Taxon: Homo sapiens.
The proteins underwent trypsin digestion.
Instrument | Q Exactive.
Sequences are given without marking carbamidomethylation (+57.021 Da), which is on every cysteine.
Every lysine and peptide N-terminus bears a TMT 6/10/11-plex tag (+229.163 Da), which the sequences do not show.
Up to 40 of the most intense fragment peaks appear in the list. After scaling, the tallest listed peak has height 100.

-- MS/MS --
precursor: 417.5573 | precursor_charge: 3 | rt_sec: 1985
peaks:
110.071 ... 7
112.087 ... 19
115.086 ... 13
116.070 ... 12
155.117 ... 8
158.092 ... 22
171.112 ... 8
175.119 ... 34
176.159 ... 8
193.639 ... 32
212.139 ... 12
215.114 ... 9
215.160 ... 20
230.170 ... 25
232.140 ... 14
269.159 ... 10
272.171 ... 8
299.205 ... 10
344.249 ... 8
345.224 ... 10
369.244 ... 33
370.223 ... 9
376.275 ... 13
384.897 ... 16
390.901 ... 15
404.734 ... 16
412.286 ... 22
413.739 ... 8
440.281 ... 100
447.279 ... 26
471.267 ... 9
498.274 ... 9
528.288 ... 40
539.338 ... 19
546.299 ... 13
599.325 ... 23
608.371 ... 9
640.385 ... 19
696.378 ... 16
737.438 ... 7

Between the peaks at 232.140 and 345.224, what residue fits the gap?
Subtraction gives 113.084, which matches the residue mass of leucine or isoleucine (L/I) (113.084).

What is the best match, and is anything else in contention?
RAPAGGS[Phospho]LGR [99%]

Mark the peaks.
440.281 [b(2)-NH3]; 528.288 [y(6)-H3PO4]; 175.119 [y(1)]; 193.639 [b(1)++]; 230.170 [intact tag]; 599.325 [y(7)-H3PO4]; 158.092 [y(1)-NH3]; 112.087 [imm. R-NH3]; 696.378 [y(8)-H3PO4]; 404.734 [b(7)-H3PO4++]; 384.897 [precursor-H3PO4+++]; 232.140 [y(2)]; 345.224 [y(3)]; 471.267 [y(5)-H3PO4]; 215.114 [y(2)-NH3]; 608.371 [b(4)-NH3]; 370.223 [b(6)++]; 171.112 [int LG]

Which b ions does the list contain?
b1 and b6.